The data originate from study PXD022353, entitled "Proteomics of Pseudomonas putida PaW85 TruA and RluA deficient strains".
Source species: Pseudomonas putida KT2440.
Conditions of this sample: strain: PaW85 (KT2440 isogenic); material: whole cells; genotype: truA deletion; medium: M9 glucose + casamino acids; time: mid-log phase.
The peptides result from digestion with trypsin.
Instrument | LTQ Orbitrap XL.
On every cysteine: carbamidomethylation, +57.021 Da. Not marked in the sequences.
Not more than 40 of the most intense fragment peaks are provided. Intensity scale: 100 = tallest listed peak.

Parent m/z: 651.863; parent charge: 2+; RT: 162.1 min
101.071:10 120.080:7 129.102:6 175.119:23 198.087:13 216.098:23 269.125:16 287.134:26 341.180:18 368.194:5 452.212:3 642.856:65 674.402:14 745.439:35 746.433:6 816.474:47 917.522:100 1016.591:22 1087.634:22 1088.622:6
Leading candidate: QSAVTAACLLLR 99%
Elemental formula: C55H99N17O17S
Intensity explained: 90%
Bond coverage: 7 of 11
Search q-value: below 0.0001
Order not fixed by the main ion series: Q1-S2, C8-L11
Ion assignments: 175.119 = y1, 674.402 = y5, 745.439 = y6, 816.474 = y7, 917.522 = y8, 1016.591 = y9, 1087.634 = y10, 216.098 = b2, 287.134 = b3, 198.087 = b2-H2O, 269.125 = b3-H2O, 368.194 = b4-H2O, 101.071 = a1, 642.856 = precursor-H2O^2